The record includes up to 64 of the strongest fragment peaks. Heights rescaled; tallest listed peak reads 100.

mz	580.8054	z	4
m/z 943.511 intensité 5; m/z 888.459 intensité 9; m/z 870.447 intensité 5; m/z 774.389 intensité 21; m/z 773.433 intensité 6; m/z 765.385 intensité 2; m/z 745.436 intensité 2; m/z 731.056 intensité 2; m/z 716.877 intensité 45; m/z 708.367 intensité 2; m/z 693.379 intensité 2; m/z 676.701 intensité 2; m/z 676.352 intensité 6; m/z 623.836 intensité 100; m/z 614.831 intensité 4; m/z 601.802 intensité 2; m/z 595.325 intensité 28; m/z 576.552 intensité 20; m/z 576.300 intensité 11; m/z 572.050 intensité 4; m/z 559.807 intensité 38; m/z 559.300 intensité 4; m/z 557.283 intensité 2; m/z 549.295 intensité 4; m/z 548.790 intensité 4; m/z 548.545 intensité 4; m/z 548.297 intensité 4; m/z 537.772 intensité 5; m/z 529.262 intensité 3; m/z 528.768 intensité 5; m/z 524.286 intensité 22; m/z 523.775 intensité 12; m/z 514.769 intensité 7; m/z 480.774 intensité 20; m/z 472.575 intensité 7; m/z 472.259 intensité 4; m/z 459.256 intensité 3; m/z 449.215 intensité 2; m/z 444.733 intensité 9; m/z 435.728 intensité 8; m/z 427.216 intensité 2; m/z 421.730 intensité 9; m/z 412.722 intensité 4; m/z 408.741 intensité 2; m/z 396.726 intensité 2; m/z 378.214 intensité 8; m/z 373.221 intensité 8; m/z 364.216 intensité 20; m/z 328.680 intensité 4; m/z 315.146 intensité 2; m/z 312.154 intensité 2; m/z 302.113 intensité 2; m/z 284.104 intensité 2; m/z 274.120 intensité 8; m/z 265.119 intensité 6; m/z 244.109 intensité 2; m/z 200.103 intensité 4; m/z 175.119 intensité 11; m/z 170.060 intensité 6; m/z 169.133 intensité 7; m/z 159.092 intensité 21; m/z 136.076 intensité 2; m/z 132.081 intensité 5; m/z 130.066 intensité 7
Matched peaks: {"175.12": "y(1) +R", "693.38": "y(5)", "396.73": "y(6)^2 +V", "480.77": "y(8)^2 +PA", "524.29": "y(9)^2 +S", "559.81": "y(10)^2 +A", "595.33": "y(11)^2 +A", "623.84": "y(12)^2 +G", "716.88": "y(13)^2 +W", "774.39": "y(14)^2 +D", "676.70": "y(18)^3", "731.06": "y(19)^3 +Y", "548.55": "y(19)^4", "449.22": "b(3) +EYR", "773.43": "b(6) +KPV", "888.46": "b(7) +D", "444.73": "b(7)^2", "537.77": "b(8)^2 +W", "601.80": "b(10)^2 +GA", "548.30": "y(4)-17", "676.35": "y(5)-17", "943.51": "y(8)-17", "472.26": "y(8)-17^2", "614.83": "y(12)-18^2", "708.37": "y(13)-17^2", "765.39": "y(14)-18^2", "559.30": "b(4)-18", "328.68": "b(5)-18^2", "378.21": "b(6)-18^2", "870.45": "b(7)-18", "435.73": "b(7)-18^2", "528.77": "b(8)-18^2", "529.26": "b(8)-17^2", "557.28": "b(9)-18^2", "265.12": "a(2)", "745.44": "a(6)", "576.30": "parent-18^4", "576.55": "parent-17^4", "200.10": "internal-GAA", "244.11": "internal-WG", "274.12": "internal-DW-28", "302.11": "internal-DW", "312.15": "internal-PVD", "315.15": "internal-WGA", "136.08": "imm(Y)", "159.09": "imm(W)"}
Matches:
  EYRKPVDWGAASPAVQSFRR, probability 99%
Share of listed intensity explained: 81% | Protein: Gamma-crystallin S (CRYGS, P06504) | Protein's organism: Bos taurus | Neutral mass: 2319.192 Da | Residues whose order the peaks leave open: K4-V6, P13-A14, Q16-R19

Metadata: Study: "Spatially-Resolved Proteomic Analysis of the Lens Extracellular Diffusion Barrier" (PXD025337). Material from Bos taurus was analysed. Recorded for this sample: material: lens cortex (laser capture microdissected). The protein sample was treated with trypsin for digestion. Acquisition: HCD on Q Exactive Plus.